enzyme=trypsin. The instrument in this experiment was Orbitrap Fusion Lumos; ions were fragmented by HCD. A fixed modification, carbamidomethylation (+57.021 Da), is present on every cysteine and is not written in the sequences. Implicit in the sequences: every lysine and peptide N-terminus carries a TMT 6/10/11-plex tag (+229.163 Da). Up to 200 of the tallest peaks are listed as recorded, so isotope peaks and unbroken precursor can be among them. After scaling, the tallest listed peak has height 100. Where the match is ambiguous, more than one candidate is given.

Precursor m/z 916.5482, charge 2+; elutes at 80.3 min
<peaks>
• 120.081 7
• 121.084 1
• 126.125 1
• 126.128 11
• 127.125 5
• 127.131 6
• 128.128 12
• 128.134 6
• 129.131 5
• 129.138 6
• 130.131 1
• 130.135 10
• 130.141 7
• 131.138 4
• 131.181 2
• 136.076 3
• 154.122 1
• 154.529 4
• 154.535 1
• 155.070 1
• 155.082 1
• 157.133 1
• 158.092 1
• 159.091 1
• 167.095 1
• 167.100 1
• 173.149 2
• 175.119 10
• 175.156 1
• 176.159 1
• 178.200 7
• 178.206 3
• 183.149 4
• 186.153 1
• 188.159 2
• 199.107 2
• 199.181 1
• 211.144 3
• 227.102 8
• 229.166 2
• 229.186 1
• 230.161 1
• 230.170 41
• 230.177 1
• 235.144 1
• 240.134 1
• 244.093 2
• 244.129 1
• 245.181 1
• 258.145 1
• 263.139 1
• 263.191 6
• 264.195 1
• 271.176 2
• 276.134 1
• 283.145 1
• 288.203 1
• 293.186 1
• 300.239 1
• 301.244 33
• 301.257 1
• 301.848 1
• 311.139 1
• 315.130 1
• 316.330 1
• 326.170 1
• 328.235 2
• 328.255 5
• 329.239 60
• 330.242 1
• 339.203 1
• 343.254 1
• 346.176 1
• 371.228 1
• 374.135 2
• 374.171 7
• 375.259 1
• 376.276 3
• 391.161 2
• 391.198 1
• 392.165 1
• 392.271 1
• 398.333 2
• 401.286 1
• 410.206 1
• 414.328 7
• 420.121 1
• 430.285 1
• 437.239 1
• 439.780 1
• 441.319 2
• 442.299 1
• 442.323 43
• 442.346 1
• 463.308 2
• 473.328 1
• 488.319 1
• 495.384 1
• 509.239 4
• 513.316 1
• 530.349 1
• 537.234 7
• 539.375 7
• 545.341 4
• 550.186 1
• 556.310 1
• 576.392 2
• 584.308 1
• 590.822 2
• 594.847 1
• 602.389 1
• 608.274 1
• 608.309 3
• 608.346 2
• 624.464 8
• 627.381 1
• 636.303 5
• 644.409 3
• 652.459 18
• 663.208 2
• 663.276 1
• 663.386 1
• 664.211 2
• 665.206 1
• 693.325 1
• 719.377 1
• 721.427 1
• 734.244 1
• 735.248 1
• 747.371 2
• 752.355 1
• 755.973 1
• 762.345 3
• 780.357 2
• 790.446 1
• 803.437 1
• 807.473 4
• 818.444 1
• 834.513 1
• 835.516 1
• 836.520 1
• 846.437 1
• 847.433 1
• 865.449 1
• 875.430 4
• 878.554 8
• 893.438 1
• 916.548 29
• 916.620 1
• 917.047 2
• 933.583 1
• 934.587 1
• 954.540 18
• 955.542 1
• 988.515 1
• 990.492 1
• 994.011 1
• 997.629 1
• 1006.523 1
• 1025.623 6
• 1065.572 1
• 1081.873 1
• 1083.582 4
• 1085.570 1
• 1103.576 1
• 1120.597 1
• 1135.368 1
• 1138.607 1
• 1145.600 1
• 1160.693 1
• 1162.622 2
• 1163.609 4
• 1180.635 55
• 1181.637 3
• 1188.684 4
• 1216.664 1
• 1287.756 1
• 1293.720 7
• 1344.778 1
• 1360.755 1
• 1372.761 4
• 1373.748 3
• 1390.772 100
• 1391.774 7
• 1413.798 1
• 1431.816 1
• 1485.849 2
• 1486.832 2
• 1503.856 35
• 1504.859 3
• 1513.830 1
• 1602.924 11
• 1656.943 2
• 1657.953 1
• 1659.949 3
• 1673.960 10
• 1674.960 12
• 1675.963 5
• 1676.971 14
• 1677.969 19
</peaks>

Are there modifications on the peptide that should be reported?
No, none to report.

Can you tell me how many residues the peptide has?
14 amino acid residues.

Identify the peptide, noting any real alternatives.
VLPIPEFYVGSILR, 0.99

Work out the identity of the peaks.
y_1 = 175.12, y_2 = 288.20, y_3 = 401.29, y_4 = 488.32, y_5 = 545.34, y_6 = 644.41, y_7 = 807.47, y_8 = 954.54, y_9 = 1083.58, y_10 = 1180.64, y_10 2+ = 590.82, y_11 = 1293.72, y_12 = 1390.77, y_13 = 1503.86, b_1 = 329.24, b_2 = 442.32, b_3 = 539.38, b_4 = 652.46, b_6 = 878.55, b_7 = 1025.62, b_8 = 1188.68, b_9 = 1287.76, b_10 = 1344.78, b_11 = 1431.82, y_1-NH3 = 158.09, y_2-NH3 = 271.18, y_6-NH3 = 627.38, y_7-NH3 = 790.45, y_9-H2O = 1065.57, y_10-H2O = 1162.62, y_10-NH3 = 1163.61, y_12-H2O = 1372.76, y_12-NH3 = 1373.75, y_13-H2O = 1485.85, y_13-NH3 = 1486.83, b_11-H2O = 1413.80, a_1 = 301.24, a_2 = 414.33, a_4 = 624.46, a_7 = 997.63, a_8 = 1160.69, parent 2+ = 916.55, int LP-CO = 183.15, int PE-CO = 199.11, int LP = 211.14, int PE = 227.10, int YV-CO = 235.14, int GSI-H2O = 240.13, int VGS = 244.13, int GSI = 258.15, int YV = 263.14, int FY-CO = 283.15, int FY = 311.14, int GSIL = 371.23, int PEF = 374.17, int FYV = 410.21, int PIPE = 437.24, int PEFY = 537.23, int PIPEF = 584.31, int PEFYV = 636.30, int PEFYVG = 693.33, int PIPEFY = 747.37, imm. F = 120.08, imm. Y = 136.08, cleaved tag = 230.17, tag reporter = 126.13, tag reporter = 126.13, tag reporter = 127.13, tag reporter = 127.13, tag reporter = 128.13, tag reporter = 128.13, tag reporter = 129.13, tag reporter = 129.14, tag reporter = 130.13, tag reporter = 130.14, tag reporter = 130.14, tag reporter = 131.14, imm. F M+1 = 121.08, b_1 M+1 = 330.24, parent 2+ M+1 = 917.05, y_8 M+1 = 955.54, y_10 M+1 = 1181.64, y_12 M+1 = 1391.77, y_13 M+1 = 1504.86

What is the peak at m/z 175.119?
m/z 175.119, ion y_1, the last residue (R), charge 1+.

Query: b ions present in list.
b1, b2, b3, b4, b6, b7, b8, b9, b10 and b11.